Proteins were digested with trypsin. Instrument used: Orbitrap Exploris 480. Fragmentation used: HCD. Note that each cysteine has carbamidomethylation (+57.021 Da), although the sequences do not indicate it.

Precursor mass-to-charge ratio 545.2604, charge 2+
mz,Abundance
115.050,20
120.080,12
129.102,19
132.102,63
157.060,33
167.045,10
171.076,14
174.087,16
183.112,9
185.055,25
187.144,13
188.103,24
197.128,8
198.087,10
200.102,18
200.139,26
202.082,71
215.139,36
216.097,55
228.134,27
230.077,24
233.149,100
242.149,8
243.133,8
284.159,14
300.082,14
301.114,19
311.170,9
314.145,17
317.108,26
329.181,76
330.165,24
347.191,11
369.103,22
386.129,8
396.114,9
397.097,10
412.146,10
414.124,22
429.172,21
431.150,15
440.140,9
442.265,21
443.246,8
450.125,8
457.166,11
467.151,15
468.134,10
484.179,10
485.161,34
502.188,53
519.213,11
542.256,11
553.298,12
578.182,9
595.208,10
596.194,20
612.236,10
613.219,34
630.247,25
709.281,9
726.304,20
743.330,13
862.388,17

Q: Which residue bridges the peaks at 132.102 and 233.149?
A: They sit 101.047 apart, and that matches threonine (T) (residue mass 101.048).

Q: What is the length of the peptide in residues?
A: 10 residues in total.

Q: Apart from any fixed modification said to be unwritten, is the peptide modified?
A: No, there is none to report.

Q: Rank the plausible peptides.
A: SNDNAQINTL
Confidence: near certain
Alternatives: nothing close

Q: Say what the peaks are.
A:
132.102	y1
174.087	a2
185.055	b2-NH3
188.103	int NT-CO
198.087	int NT-H2O
200.102	int AQ
200.139	int IN-CO
202.082	b2
215.139	y2-H2O
216.097	int NT
228.134	int IN
230.077	int ND
233.149	y2
242.149	int QI
300.082	b3-NH3
301.114	int DNA
314.145	int NAQ
317.108	b3
329.181	y3-H2O
330.165	y3-NH3
347.191	y3
414.124	b4-NH3
429.172	int DNAQ
431.150	b4
442.265	y4-H2O
443.246	y4-NH3
484.179	b5-H2O
485.161	b5-NH3
502.188	b5
612.236	b6-H2O
613.219	b6-NH3
630.247	b6
726.304	b7-NH3
743.330	b7

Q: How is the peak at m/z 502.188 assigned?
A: The signal at m/z 502.188 is annotated b5: the first 5 residues (SNDNA), charge 1+.

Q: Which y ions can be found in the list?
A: y1, y2 and y3.